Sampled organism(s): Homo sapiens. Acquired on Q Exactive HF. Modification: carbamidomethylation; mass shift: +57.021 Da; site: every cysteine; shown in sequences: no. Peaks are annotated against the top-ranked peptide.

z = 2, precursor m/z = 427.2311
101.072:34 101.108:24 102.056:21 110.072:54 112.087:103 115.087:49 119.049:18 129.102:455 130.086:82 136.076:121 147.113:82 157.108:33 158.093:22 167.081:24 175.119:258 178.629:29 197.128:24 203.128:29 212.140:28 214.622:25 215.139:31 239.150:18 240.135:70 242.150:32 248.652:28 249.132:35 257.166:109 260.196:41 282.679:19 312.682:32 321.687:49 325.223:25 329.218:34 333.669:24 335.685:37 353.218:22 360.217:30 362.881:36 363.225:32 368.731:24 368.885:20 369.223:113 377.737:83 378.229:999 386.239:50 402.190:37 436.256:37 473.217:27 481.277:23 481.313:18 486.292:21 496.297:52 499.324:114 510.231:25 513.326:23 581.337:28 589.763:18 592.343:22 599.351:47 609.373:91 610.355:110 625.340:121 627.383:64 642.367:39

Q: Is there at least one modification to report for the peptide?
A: Yes. Modification list: phosphorylation on S5.

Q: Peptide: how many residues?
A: Length: 7 residues.

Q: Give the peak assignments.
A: imm. Q 101.07; a1 101.11; y1-H2O 129.10; y1-NH3 130.09; y1 147.11; b2-H2O 239.15; b2-NH3 240.14; internal QL 242.15; b5-H3PO4^2 248.65; b2 257.17; y2 260.20; y3-H3PO4 329.22; b3-NH3 353.22; precursor-H3PO4^2 378.23; y4-H3PO4 386.24; b5-H3PO4 496.30; y5-H3PO4 499.32; b6-H3PO4 609.37; y6-H3PO4 627.38

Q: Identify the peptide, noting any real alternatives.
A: KQLGS(+79.97)LK (prob. 0.99)

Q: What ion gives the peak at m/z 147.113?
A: The identity of the m/z 147.113 peak is y1: the last residue (K), charge 1+.

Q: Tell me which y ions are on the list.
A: y1 and y2.